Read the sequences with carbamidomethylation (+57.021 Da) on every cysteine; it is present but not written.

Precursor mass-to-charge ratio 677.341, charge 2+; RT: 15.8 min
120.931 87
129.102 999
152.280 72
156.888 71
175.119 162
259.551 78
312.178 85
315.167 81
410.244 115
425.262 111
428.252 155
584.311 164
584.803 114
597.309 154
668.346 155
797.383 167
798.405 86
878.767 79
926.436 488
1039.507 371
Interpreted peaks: {"y1 +R": 175.119, "y2 +H": 312.178, "y3 +L": 425.262, "y5 +GD": 597.309, "y6 +A": 668.346, "y7 +E": 797.383, "y8 +E": 926.436, "y9 +L": 1039.507, "y10++ +K": 584.311, "b3 +DAK": 315.167, "b4 +L": 428.252, "b4-H2O": 410.244}
Rank 1: DAKLEEAGDLHR
Posterior probability: 0.99
Modified residues: none
Formula: C56H92N18O21
Bond coverage: 9 of 11
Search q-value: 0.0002
Observed mass: 1352.667 Da

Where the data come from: The enzyme used for digestion was trypsin. What were the spectra measured on? Q Exactive HF.